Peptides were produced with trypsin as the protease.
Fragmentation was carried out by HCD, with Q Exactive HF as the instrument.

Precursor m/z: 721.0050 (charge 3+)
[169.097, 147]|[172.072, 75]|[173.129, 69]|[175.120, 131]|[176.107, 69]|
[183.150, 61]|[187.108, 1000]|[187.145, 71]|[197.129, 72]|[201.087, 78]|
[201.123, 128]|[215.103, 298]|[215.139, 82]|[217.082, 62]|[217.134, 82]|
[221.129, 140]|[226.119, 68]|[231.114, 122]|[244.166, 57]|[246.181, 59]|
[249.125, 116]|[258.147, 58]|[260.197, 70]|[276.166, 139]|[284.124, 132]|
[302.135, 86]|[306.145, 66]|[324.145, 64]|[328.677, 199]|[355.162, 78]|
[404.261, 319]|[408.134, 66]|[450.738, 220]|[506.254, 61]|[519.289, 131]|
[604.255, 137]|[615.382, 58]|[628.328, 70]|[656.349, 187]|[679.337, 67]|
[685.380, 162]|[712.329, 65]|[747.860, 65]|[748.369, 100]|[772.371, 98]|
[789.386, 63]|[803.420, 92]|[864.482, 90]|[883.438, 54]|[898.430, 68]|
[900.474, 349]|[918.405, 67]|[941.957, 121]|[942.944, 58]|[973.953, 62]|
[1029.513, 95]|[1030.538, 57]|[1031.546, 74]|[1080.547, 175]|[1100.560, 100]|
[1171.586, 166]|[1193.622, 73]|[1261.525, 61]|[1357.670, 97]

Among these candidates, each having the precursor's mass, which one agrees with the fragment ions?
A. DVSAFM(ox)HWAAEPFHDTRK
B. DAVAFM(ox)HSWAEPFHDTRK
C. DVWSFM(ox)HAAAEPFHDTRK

A, sequence DVSAFM(ox)HWAAEPFHDTRK.

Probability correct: 99%
Fragment assignments: 404.261 [y3+], 519.289 [y4+], 656.349 [y5+], 328.677 [y5++], 803.420 [y6+], 900.474 [y7+], 450.738 [y7++], 1029.513 [y8+], 1100.560 [y9+], 1171.586 [y10+], 1357.670 [y11+], 679.337 [y11++], 747.860 [y12++], 973.953 [y16++], 215.103 [b2+], 302.135 [b3+], 1261.525 [b11+], 883.438 [y7-NH3+], 506.254 [y8-H2O++], 941.957 [y16-CH4SO++], 284.124 [b3-H2O+], 355.162 [b4-H2O+], 187.108 [a2+], 201.087 [internal-AE], 217.082 [internal-DT], 258.147 [internal-VSA], 306.145 [internal-SAF], 324.145 [internal-HW], 748.369 [y12++ iso1]